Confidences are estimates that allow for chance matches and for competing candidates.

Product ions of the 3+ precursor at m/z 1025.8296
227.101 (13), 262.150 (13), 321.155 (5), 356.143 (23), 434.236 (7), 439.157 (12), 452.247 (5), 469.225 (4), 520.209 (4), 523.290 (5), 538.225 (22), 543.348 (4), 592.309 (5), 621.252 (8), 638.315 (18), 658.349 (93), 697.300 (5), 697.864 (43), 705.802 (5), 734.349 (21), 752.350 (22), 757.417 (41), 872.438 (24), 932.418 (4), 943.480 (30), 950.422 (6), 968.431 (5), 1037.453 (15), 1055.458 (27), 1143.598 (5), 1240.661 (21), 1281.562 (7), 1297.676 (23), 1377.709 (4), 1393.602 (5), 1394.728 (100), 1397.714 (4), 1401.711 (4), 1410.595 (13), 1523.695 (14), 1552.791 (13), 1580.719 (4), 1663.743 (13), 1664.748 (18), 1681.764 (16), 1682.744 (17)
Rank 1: EN[Deamidated]GHVTISESPEELGTPGPSLADVPGLESR, probability 0.95
PTMs: deamidation on N2
Calculated mass: 3074.4680 Da
Precursor error: -0.3 ppm
Cleavages seen: 18 of 29
Residues whose order the peaks leave open: E1-H4, T6-I7, S8-E9, P11-E12, S20-L21, P25-E28, S29-R30
Peaks accounted for: 227.101 (internal-PE), 262.150 (y2), 356.143 (internal-PEE), 439.157 (b4), 452.247 (internal-PGPSL), 469.225 (internal-PEEL), 520.209 (b5-H2O), 523.290 (internal-PGPSLA), 538.225 (b5), 621.252 (b6-H2O), 658.349 (y6), 697.300 (b13-NH3^2), 697.864 (y14^2), 705.802 (b13^2), 734.349 (b7-H2O), 752.350 (b7), 757.417 (y7), 872.438 (y8), 943.480 (y9), 950.422 (b9-H2O), 968.431 (b9), 1037.453 (b10-H2O), 1055.458 (b10), 1143.598 (y11), 1240.661 (y12), 1281.562 (b12), 1297.676 (y13), 1377.709 (y14-NH3), 1394.728 (y14), 1410.595 (b13), 1523.695 (b14), 1552.791 (y16), 1580.719 (b15), 1663.743 (b16-H2O), 1664.748 (b16-NH3), 1681.764 (b16)

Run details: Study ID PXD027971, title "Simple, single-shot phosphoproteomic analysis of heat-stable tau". The study's record names Macaca mulatta and Rattus norvegicus. Cleavage enzyme: trypsin. Which instrument? Q Exactive.